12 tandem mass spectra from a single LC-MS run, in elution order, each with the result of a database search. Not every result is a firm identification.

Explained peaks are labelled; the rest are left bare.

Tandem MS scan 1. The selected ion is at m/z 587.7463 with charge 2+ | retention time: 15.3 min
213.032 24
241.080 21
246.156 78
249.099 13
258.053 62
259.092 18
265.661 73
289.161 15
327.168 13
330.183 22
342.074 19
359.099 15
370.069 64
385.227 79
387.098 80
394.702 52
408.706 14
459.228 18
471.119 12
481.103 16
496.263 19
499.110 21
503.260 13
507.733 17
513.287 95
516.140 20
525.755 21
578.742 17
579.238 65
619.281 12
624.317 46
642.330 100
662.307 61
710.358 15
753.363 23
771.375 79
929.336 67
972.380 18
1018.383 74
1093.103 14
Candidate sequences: no confident match

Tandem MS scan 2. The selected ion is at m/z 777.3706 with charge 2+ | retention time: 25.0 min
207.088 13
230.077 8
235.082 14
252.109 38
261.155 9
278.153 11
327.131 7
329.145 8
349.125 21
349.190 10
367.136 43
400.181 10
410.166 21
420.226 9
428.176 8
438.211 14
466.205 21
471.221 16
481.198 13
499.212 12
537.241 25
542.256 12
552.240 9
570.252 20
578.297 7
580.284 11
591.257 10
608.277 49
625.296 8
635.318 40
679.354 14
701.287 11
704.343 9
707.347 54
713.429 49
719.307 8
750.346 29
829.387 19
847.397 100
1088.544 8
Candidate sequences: no reliable match

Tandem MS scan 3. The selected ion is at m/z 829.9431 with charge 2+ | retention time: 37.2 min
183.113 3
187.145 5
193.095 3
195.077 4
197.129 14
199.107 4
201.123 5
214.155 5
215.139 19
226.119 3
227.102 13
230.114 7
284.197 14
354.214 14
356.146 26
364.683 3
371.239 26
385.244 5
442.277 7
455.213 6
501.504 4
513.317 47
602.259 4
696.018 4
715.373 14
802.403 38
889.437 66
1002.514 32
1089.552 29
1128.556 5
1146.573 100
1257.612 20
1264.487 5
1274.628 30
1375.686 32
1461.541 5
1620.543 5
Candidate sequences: unknown

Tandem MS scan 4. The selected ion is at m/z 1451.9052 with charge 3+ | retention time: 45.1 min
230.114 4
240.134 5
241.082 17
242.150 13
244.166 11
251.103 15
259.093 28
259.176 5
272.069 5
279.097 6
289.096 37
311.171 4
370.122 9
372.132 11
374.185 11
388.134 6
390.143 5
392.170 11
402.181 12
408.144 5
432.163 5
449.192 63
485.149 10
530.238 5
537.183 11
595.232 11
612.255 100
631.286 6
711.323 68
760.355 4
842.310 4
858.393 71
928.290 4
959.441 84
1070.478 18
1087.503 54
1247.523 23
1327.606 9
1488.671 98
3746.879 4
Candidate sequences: no confident match

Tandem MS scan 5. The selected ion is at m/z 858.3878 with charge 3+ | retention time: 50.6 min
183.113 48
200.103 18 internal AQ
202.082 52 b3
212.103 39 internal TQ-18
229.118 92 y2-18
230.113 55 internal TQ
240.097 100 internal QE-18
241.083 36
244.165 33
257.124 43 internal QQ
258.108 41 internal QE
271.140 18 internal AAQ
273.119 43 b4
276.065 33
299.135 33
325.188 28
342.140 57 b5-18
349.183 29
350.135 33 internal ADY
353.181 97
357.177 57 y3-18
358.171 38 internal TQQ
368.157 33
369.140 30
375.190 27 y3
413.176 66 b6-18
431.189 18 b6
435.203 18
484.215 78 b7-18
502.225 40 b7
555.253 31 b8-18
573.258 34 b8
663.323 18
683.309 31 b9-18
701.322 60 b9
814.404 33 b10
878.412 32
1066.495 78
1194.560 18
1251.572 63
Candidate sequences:
  SGGASAAAQITSGSMNADYAASTQQEV | strong
Calculated monoisotopic mass: 2572.1347 Da; Mass error: +2.7 ppm

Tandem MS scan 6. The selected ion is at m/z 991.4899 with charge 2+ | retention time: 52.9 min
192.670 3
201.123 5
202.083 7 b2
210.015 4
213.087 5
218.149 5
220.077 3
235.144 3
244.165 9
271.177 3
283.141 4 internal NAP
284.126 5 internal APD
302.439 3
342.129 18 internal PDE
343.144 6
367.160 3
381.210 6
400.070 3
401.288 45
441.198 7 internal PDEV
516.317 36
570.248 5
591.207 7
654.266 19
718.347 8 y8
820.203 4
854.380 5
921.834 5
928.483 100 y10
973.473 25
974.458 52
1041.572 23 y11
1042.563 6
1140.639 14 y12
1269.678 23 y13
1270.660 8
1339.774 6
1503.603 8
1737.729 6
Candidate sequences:
  SNAPDEVEVLPIGSGGEVGR | strong
Calculated monoisotopic mass: 1980.9752 Da; Mass error: -5.0 ppm

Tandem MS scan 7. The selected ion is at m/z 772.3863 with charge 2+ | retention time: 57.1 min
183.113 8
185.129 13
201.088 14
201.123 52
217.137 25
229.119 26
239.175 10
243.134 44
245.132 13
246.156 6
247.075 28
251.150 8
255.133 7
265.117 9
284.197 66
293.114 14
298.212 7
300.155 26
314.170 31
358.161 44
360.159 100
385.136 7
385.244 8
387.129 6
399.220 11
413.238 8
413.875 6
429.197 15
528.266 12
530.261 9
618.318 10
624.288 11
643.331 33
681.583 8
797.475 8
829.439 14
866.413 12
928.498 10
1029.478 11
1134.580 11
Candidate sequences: not identified

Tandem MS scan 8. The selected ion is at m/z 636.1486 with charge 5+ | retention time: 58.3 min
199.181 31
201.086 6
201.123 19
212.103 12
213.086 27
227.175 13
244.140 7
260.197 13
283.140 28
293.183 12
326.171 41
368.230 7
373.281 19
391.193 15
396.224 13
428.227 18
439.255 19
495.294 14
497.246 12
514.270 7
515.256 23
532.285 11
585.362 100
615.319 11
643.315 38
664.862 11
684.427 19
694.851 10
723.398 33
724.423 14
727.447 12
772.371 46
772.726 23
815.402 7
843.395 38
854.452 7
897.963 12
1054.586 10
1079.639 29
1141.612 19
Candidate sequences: unassigned

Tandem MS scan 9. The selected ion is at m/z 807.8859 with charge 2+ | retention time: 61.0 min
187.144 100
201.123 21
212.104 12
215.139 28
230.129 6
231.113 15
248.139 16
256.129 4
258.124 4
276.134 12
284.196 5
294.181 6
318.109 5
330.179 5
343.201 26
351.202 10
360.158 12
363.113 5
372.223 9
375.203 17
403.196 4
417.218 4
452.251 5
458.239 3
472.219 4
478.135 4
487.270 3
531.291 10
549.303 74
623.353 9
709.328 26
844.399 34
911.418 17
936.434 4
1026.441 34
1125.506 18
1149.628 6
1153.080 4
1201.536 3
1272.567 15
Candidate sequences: unidentified

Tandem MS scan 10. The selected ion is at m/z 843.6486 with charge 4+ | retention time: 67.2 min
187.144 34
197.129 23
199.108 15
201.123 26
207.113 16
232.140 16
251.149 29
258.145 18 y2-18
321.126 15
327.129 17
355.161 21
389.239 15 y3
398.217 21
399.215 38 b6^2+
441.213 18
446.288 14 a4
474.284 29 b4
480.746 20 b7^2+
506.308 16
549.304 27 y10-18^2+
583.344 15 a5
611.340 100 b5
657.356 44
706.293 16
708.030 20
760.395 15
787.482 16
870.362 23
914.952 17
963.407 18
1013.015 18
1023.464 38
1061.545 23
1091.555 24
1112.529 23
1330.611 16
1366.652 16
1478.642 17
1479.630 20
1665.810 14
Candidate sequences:
  RAFVHWYVGEGM(ox)EEGEFSEAREDLAALEK | very weak
  LAEDSPVVEAEVVYAAQGEHC(cam)EHVMDFIAR | very weak

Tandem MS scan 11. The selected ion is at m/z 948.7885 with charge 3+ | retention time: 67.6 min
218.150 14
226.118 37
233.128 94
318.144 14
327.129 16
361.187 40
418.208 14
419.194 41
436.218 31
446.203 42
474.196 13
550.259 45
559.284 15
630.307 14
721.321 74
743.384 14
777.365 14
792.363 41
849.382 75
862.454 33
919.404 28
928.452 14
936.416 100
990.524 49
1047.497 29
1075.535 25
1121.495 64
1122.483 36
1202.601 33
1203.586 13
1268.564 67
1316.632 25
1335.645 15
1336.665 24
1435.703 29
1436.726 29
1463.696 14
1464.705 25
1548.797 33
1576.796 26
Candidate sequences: none found

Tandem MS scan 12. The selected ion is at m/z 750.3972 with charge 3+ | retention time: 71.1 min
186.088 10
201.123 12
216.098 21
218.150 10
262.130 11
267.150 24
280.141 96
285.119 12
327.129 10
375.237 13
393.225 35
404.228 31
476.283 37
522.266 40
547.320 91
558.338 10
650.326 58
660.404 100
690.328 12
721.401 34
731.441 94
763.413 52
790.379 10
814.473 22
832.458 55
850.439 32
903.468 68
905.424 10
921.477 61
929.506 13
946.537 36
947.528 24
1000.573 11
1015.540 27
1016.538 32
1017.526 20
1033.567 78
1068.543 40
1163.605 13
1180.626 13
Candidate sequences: not identified

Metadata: The sample is from Leishmania mexicana MHOM/GT/2001/U1103. The study asks how loss of the axonemal protein CFAP44 changes the protein composition of the Leishmania mexicana flagellar axoneme. Flagellar skeletons were purified from CFAP44 knockout promastigotes and the parental Cas9 T7 line and compared by label-free quantitative proteomics. Recorded for this sample: strain: MHOM/GT/2001/U1103 Cas9 T7; material: flagellar skeletons (axonemes) of promastigotes; genotype: parental (Cas9 T7); extract: detergent- and salt-insoluble flagellar skeleton fraction. Enzyme used for proteolysis: trypsin. Spectra were recorded on Q Exactive using HCD fragmentation.